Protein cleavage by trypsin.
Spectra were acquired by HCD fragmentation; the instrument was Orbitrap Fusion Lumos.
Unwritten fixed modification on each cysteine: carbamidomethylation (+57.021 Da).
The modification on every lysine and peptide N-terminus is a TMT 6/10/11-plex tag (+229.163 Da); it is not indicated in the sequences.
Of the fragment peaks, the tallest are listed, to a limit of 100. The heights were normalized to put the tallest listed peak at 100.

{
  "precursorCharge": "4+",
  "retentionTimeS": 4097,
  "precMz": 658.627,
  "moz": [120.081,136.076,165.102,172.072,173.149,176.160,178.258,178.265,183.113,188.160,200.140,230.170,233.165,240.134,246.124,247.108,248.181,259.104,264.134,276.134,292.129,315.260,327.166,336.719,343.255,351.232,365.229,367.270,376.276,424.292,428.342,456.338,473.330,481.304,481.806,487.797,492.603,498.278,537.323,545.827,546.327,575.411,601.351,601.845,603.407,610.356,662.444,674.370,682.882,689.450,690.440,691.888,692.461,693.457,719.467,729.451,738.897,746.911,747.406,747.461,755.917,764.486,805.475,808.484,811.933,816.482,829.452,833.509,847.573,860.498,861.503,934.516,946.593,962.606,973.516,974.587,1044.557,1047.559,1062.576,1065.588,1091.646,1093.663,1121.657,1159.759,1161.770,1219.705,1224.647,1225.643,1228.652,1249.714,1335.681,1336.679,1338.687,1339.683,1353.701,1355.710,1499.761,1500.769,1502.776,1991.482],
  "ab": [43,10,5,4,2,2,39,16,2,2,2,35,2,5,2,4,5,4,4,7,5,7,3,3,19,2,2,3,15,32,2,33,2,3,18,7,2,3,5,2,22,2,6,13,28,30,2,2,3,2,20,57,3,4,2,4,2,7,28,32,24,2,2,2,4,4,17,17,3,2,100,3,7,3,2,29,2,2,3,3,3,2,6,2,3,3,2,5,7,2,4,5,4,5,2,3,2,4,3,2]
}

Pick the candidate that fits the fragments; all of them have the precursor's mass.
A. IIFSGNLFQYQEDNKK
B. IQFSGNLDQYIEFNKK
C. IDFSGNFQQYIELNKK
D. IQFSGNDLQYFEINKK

Candidate A, IIFSGNLFQYQEDNKK. Matches among the b and y ions: 22 for A, 5 for B, 6 for C and 5 for D.

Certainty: secure, 99%
Ion assignments: 120.081 [immonium F] | 136.076 [immonium Y] | 172.072 [int(GN)] | 230.170 [cleaved tag] | 259.104 [int(SGN)] | 264.134 [int(QY-CO)] | 276.134 [int(FQ)] | 292.129 [int(QY)] | 315.260 [a1] | 343.255 [b1] | 367.270 [y2(2+)] | 376.276 [y1] | 424.292 [y3(2+)] | 428.342 [a2] | 456.338 [b2] | 481.806 [y4(2+)] | 537.323 [y5-H2O(2+)] | 546.327 [y5(2+)] | 575.411 [a3] | 601.351 [y6-H2O(2+)] | 601.845 [y6-NH3(2+)] | 603.407 [b3] | 610.356 [y6(2+)] | 662.444 [a4] | 682.882 [y7-H2O(2+)] | 690.440 [b4] | 691.888 [y7(2+)] | 719.467 [a5] | 729.451 [b5-H2O] | 746.911 [y8-H2O(2+)] | 747.406 [y8-NH3(2+)] | 747.461 [b5] | 755.917 [y8(2+)] | 829.452 [y9(2+)] | 833.509 [a6] | 847.573 [y3] | 861.503 [b6] | 946.593 [a7] | 962.606 [y4] | 974.587 [b7] | 1091.646 [y5] | 1093.663 [a8] | 1121.657 [b8] | 1219.705 [y6] | 1249.714 [b9]